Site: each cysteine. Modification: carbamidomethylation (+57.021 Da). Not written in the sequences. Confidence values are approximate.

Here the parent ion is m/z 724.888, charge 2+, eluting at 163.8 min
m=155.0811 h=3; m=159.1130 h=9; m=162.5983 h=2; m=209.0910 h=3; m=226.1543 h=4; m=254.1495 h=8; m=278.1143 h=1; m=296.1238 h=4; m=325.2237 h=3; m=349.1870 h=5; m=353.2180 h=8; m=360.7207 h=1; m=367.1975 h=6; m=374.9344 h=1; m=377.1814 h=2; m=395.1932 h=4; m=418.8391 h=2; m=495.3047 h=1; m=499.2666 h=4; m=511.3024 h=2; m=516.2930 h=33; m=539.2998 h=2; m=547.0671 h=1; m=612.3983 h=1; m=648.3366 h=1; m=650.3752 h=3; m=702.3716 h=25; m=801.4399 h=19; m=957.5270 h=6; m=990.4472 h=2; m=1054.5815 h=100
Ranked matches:
#1 (pyro)-QPSVPGVVWPPFR: very strong, 99%
Calculated monoisotopic mass: 1447.7612 Da
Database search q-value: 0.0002
Precursor neutral mass: 1447.761 Da
Order not shown by the fragments: Q1-P2, G6-V7, P10-R13
Interpreted peaks: internal-PG = 155.08 | b2 = 209.09 | internal-VPG = 254.15 | b3-H2O = 278.11 | b3 = 296.12 | internal-VPGV = 353.22 | a4 = 367.20 | b4-H2O = 377.18 | b4 = 395.19 | y4-NH3 = 499.27 | y4 = 516.29 | internal-PGVVW = 539.30 | b7 = 648.34 | y5 = 702.37 | y6 = 801.44 | y8 = 957.53 | y9 = 1054.58

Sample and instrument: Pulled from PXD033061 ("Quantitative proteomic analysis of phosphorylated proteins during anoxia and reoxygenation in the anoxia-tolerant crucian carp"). Taxonomy: Carassius carassius. Experimental condition: material: brain; extract: phosphopeptides (TiO2 enrichment). The digestion used trypsin. The data come from Q Exactive.